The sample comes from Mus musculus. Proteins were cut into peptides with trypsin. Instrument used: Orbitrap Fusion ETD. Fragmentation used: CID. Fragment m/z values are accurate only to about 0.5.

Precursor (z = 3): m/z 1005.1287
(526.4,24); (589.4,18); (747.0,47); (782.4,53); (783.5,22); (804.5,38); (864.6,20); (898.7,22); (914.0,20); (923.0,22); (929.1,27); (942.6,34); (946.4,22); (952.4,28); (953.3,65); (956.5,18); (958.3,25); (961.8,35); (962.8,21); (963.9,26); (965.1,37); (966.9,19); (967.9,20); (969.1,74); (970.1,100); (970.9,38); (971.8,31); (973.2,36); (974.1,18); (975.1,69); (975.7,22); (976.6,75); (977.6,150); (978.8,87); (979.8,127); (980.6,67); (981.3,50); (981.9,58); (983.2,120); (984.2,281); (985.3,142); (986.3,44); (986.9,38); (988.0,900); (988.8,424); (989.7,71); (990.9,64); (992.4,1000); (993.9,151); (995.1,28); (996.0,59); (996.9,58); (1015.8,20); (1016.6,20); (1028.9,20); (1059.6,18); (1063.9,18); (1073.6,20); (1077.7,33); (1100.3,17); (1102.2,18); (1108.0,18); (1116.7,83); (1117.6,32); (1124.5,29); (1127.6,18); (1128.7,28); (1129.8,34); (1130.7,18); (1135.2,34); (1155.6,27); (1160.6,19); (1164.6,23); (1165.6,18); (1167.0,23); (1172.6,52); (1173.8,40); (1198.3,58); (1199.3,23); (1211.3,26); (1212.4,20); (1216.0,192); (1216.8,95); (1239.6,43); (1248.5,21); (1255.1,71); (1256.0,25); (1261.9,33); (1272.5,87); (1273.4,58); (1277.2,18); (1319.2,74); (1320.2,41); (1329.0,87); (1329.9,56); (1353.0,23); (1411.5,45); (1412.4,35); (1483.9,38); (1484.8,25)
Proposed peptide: (+43.01)-SFVQNYPVVSIEDPFDQDDWGAWQK (0.85); alternatively another sequence or form (0.15)
Modified residues: carbamylation on the N-terminus
Molecular formula: C138H189N33O44
Mass error: +2.5 ppm
Intensity explained: 7%
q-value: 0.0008
Observed mass: 3012.364 Da
Order not fixed by the main ion series: S1-V3, N5-Y6, P7-V9, I11-E12, P14-F15, D16-K25
Assigned peaks: 1116.7 = y(19)++, 1319.2 = y(22)++, 1255.1 = y(21)++, 782.4 = b(6), 747.0 = y(12)++, 804.5 = y(13)++, 1077.7 = b(9), 1164.6 = b(10), 783.5 = b(6) iso1, 1248.5 = y(10), 1165.6 = b(10) iso1